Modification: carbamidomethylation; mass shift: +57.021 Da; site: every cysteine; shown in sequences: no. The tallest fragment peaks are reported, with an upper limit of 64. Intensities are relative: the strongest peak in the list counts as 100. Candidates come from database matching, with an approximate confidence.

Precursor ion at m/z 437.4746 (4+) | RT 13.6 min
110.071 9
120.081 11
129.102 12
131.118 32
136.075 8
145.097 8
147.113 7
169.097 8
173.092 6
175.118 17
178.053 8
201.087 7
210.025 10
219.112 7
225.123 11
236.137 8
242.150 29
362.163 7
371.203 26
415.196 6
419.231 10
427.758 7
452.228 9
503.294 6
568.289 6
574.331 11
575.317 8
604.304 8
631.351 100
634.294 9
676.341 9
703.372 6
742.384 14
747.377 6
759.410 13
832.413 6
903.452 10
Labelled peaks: y1 (175.118); y5 (604.304); y6 (703.372); y7 (832.413); y8 (903.452); y8++ (452.228); y12+++ (415.196); b6 (676.341); b7 (747.377); y4-H2O++ (236.137); immonium Y (136.075)
Putative IDs: {"LYRADGAPAEVDEKGR": "99%"}
Mods: none | Molecular formula: C74H119N23O26 | Matched intensity: 20% | Precursor neutral mass: 1745.869 Da | Residues the ladder does not order: L1-A4, D5-G6, D12-G15

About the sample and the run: Proteins briefly run into SDS-PAGE, excised as a single band, trypsin-digested; peptides analysed by LC-MS/MS on an Orbitrap Astral. The sample: material: biological traces on historical clothing; extract: SDS-PAGE single band, trypsin digest. The protein sample was treated with trypsin for digestion. The instrument was Orbitrap Astral.